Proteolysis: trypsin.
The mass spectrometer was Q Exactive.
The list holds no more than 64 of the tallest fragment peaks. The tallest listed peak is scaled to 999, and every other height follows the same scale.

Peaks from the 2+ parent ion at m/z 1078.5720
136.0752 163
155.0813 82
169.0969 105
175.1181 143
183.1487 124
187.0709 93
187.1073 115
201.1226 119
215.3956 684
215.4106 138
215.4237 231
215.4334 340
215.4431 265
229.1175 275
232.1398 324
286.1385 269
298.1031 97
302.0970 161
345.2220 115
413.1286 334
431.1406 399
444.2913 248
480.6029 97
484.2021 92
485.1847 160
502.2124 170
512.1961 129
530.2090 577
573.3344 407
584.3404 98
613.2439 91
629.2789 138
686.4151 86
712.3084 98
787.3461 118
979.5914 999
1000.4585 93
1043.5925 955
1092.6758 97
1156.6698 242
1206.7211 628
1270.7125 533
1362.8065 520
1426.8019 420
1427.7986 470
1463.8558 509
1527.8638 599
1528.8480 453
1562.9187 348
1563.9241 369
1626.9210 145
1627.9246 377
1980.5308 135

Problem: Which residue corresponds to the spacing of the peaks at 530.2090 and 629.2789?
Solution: The observed gap, 99.0699, agrees with the residue mass of valine (V), 99.0684.

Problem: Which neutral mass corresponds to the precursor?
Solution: Evaluating 2 × (m/z − 1.00728) gives 2155.129 Da.

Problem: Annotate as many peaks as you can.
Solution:
y(1)	175.1181
int. DA	187.0709
int. VT	201.1226
int. EV	229.1175
y(2)	232.1398
int. ADV	286.1385
b(3)-18	298.1031
int. DAD	302.0970
y(3)	345.2220
b(4)-18	413.1286
b(4)	431.1406
y(4)	444.2913
a(5)	502.2124
b(5)-18	512.1961
b(5)	530.2090
y(5)	573.3344
b(6)	629.2789
y(6)	686.4151
b(7)-18	712.3084
b(8)	787.3461
y(9)-64	979.5914
b(10)	1000.4585
y(9)	1043.5925
y(10)-64	1092.6758
y(10)	1156.6698
y(11)-64	1206.7211
y(11)	1270.7125
y(13)-64	1362.8065
y(13)	1426.8019
y(13)+i	1427.7986
y(14)-64	1463.8558
y(14)	1527.8638
y(15)-64	1562.9187
y(15)-64+i	1563.9241
y(15)	1626.9210

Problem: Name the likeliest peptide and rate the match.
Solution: EDADVVTGVNLPM[+15.9949]LIEVLGR
Assignment confidence: 99%

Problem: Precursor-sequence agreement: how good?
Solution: Theoretical m/z = 1078.5670, thus error = +4.6 ppm.